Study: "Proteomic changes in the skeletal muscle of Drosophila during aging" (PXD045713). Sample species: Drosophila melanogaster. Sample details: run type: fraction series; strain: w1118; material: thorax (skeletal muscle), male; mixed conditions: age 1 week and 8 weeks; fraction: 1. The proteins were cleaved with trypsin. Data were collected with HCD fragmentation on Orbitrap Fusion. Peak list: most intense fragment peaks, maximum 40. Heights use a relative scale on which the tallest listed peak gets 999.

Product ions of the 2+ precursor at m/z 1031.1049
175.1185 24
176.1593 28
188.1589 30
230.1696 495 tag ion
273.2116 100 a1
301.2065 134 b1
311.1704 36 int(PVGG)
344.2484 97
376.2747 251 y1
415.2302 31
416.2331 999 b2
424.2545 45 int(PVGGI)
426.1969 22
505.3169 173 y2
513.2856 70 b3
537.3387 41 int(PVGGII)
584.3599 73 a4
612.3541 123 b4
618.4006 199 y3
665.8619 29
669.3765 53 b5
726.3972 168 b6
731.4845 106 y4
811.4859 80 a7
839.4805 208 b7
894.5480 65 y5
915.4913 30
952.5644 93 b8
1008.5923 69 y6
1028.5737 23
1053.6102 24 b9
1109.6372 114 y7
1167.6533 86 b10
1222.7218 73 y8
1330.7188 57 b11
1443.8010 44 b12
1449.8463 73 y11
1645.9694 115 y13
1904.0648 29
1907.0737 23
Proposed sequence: (+229.16)-ADPVGGIITNYLLEK(+229.16)
Conf.: 0.99
Mods: a TMT 6/10/11-plex tag on the N-terminus and a TMT 6/10/11-plex tag on K15
Molecular formula: C89[13C]8H159N19[15N]2O27
Precursor error: +1.4 ppm
Share of listed intensity explained: 92%
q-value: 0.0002
From protein: Unconventional myosin ID (Myo31DF, Q23978)
Protein positions: 172-186
Taxon: Drosophila melanogaster